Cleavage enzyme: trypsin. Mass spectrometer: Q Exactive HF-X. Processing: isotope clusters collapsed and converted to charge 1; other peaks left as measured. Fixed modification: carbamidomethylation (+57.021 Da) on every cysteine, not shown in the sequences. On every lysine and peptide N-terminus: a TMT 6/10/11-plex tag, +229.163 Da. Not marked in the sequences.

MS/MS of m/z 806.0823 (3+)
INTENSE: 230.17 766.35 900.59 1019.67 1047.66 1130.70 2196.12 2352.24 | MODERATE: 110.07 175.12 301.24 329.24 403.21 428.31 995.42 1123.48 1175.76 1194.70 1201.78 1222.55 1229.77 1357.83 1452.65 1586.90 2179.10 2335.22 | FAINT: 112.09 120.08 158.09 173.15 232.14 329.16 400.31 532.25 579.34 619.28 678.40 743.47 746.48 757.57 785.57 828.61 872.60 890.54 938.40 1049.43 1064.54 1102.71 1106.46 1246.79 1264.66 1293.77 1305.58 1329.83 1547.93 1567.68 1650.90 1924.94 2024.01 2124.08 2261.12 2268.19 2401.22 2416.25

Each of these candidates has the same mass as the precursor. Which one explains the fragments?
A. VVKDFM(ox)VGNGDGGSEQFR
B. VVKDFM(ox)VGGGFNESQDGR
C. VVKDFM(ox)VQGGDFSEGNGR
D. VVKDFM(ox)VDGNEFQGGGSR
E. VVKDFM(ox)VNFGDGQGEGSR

C, i.e. VVKDFM(ox)VQGGDFSEGNGR.

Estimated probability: 99%
Fragment annotation: 900.59 = b4 | 230.17 = tag ion | 1019.67 = a5 | 1047.66 = b5 | 1130.70 = b6-64 | 766.35 = y7 | 995.42 = y10 | 329.24 = b1 | 403.21 = y4 | 1586.90 = b11-64 | 301.24 = a1 | 1229.77 = b7-64 | 175.12 = y1 | 1357.83 = b8-64 | 1194.70 = b6 | 1452.65 = y14-64 | 1222.55 = y12 | 1123.48 = y11 | 428.31 = b2 | 2416.25 = prec | 1106.46 = y11-17 | 2024.01 = y17-64 | 158.09 = y1-17 | 120.08 = imm. F | 872.60 = a4 | 1305.58 = y13-64 | 619.28 = y6 | 938.40 = y9 | 1924.94 = y16-64 | 785.57 = b3 | 757.57 = a3 | 1293.77 = b7 | 232.14 = y2 | 532.25 = y5 | 400.31 = a2 | 112.09 = imm. R-17 | 1567.68 = y15-64 | 1650.90 = b11 | 329.16 = y3-17